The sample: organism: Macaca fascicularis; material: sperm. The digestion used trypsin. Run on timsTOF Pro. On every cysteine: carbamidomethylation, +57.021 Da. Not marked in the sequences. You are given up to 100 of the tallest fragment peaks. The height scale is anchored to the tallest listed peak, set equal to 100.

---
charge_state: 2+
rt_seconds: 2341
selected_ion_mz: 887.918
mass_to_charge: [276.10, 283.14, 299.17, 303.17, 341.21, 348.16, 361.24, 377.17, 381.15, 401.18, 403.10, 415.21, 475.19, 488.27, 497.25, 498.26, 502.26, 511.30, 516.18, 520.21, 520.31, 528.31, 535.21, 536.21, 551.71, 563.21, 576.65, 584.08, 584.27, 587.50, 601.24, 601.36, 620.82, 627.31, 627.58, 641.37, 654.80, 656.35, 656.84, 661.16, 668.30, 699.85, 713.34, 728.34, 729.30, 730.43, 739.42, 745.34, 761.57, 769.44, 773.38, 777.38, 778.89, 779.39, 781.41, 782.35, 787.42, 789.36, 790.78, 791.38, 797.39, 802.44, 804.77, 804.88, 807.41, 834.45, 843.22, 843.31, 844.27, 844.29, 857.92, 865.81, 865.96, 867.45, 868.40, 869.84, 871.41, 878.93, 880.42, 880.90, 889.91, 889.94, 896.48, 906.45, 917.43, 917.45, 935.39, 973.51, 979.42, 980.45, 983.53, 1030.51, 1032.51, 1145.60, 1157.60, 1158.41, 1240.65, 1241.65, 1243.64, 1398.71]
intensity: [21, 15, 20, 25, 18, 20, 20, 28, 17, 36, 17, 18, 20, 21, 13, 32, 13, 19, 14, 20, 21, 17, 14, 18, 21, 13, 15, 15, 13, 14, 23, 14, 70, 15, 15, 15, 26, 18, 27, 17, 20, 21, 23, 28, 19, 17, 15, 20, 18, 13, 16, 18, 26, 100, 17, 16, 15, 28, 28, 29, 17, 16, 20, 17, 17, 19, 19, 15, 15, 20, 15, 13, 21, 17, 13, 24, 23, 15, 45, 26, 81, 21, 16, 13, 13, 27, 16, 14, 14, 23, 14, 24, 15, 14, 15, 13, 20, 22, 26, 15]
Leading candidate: W(diox)TGSAPILQQYYSTK, probability 40%; alternatively another sequence or form, probability 60%
Measured neutral mass: 1773.821 Da
Identified fragments: y4+ at 498.26 | b5+ at 535.21 | y10++ at 620.82 | y11++ at 656.35 | y12++ at 699.85 | b7+ at 745.34 | y14++ at 778.89 | y6+ at 789.36 | precursor-H2O++ at 878.93 | y7+ at 917.43 | y8+ at 1030.51 | y10+ at 1240.65 | y10+ isotope at 1241.65 | y12+ at 1398.71